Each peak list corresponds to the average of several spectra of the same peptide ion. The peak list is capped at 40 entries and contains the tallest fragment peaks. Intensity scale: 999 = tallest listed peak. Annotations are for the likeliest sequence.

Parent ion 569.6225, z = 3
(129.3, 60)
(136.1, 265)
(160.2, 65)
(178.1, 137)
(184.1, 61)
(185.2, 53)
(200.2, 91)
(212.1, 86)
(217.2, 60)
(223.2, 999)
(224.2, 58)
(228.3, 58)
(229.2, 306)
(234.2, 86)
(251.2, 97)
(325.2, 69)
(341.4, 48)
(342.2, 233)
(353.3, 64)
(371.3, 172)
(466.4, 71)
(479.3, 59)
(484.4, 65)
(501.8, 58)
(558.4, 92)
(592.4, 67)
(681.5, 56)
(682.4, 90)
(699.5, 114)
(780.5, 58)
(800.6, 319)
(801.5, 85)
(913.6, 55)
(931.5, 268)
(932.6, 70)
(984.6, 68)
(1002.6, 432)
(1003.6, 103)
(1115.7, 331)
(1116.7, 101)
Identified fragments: {"y_2": 234.2, "y_3": 371.3, "y_4": 484.4, "y_6": 699.5, "y_7": 800.6, "y_8": 931.5, "y_9": 1002.6, "y_9^2": 501.8, "y_10": 1115.7, "y_10^2": 558.4, "b_2": 251.2, "b_4": 479.3, "b_5": 592.4, "y_2-NH3": 217.2, "y_6-H2O": 681.5, "y_6-NH3": 682.4, "y_8-H2O": 913.6, "y_9-H2O": 984.6, "a_2": 223.2, "imm(Y)": 136.1, "y_7+i": 801.5, "y_8+i": 932.6, "y_9+i": 1003.6, "y_10+i": 1116.7}
First choice: SYNNILAMTQSLHSK [99%]
Modified residues: none | Bonds covered: 10 of 14

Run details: Species: Zea mays. The fragmentation method was HCD. Fragment m/z values are accurate only to about 0.5.